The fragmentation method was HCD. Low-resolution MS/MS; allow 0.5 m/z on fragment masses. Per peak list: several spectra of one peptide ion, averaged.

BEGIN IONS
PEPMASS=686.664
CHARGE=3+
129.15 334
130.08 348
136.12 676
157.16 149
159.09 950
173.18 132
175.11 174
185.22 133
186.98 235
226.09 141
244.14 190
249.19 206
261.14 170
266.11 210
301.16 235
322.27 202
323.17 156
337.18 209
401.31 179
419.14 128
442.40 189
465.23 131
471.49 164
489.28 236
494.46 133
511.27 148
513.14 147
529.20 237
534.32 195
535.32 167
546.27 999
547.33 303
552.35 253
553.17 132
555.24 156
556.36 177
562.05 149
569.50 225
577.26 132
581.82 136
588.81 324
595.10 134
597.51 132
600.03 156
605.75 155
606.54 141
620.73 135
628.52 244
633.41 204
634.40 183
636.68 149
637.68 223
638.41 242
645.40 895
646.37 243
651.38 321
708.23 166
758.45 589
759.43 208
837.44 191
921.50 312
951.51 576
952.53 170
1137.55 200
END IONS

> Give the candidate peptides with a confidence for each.
AGHAGGTVGENWYIVGGGNNK
ID confidence: 99%

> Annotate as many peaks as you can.
261.14 y2
489.28 y5
546.27 y6
645.40 y7
758.45 y8
921.50 y9
129.15 b2
266.11 b3
337.18 b4
226.09 b6²⁺
552.35 b7
651.38 b8
837.44 b10
419.14 b10²⁺
951.51 b11
1137.55 b12
569.50 b12²⁺
130.08 y1-NH3
244.14 y2-NH3
534.32 b7-H2O
633.41 b8-H2O
136.12 immonium Y
159.09 immonium W
547.33 y6 13C
646.37 y7 13C
759.43 y8 13C
952.53 b11 13C

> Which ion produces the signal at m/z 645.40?
That's y7 at m/z 645.40, in other words the last 7 residues (VGGGNNK), charge 1+.

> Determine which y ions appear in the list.
y2, y5, y6, y7, y8 and y9.

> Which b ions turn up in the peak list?
b2, b3, b4, b6, b7, b8, b10, b11 and b12.

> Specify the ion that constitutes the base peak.
mz=546.27; ion=y6; description=the last 6 residues (GGGNNK), charge 1+